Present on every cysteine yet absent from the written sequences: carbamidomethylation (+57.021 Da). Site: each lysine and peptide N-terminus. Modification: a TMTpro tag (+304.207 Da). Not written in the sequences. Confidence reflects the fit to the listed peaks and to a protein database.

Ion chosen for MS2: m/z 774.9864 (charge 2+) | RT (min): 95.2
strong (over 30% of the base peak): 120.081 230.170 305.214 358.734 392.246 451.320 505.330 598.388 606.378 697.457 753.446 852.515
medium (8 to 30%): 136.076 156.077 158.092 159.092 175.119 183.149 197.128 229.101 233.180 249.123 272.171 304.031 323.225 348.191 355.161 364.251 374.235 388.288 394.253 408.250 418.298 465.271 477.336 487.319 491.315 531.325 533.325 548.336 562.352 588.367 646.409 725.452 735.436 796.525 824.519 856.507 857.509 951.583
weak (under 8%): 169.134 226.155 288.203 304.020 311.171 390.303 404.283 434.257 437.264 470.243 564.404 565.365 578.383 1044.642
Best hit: SITFVVFK
Reliability: firm
Mods: only the fixed ones
Molecular formula: C63[13C]14H123N11[15N]4O17
Calculated monoisotopic mass: 1547.9572 Da
Error: +0.6 ppm
Explained intensity: 55%
Protein match: Carnitine O-palmitoyltransferase 1, liver isoform (Cpt1a, P32198)
Species: Rattus norvegicus
Precursor neutral mass: 1547.958 Da
Residues the ladder does not order: none
Fragment annotation: imm F at 120.081; internal-TF at 249.123; tag ion at 305.214; internal-TFV at 348.191; a1 at 364.251; b1 at 392.246; y1 at 451.320; a2 at 477.336; b2-H2O at 487.319; b2 at 505.330; a3 at 578.383; b3-H2O at 588.367; y2 at 598.388; b3 at 606.378; y3 at 697.457; a4 at 725.452; b4-H2O at 735.436; b4 at 753.446; y4 at 796.525; a5 at 824.519; b5 at 852.515; b6 at 951.583; y6 at 1044.642

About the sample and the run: The biological material was derived from Rattus norvegicus. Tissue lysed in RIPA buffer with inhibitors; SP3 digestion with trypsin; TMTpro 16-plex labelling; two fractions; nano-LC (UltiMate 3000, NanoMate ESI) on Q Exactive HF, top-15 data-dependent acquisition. Experimental condition: strain: Wistar (RjHan:WI), male; material: liver; fraction: 1. Digestion enzyme: trypsin. Spectra from Q Exactive HF, fragmentation method HCD.